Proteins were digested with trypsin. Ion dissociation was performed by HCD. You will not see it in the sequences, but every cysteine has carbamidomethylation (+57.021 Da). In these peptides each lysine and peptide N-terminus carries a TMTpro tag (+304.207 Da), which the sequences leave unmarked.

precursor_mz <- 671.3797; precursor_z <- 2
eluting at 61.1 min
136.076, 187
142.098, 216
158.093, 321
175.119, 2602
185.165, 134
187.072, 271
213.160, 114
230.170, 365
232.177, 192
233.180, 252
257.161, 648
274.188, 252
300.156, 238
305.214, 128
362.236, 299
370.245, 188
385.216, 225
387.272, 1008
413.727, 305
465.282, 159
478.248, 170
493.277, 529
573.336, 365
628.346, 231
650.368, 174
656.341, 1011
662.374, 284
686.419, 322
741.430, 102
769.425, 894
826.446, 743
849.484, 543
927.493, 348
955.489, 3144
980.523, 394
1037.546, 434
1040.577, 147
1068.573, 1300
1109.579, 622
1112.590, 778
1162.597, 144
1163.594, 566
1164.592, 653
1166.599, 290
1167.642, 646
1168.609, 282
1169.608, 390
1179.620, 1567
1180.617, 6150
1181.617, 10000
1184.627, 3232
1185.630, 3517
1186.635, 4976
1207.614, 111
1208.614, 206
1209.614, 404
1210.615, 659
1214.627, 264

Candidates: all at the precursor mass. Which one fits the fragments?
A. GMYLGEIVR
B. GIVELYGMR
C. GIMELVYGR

Option A.

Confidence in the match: 99%
Assigned peaks:
955.489 → b6
175.119 → y1
1068.573 → b7
656.341 → b3
387.272 → y3
769.425 → b4
826.446 → b5
257.161 → y2-17
1167.642 → b8
849.484 → y7
493.277 → b2
980.523 → y8
573.336 → y5
927.493 → a6
686.419 → y6
158.093 → y1-17
362.236 → b1
662.374 → prec-18^2
274.188 → y2
300.156 → int LGE
628.346 → a3
370.245 → y3-17
136.076 → Imm-Y
465.282 → a2
1040.577 → a7
305.214 → cleaved tag
741.430 → a4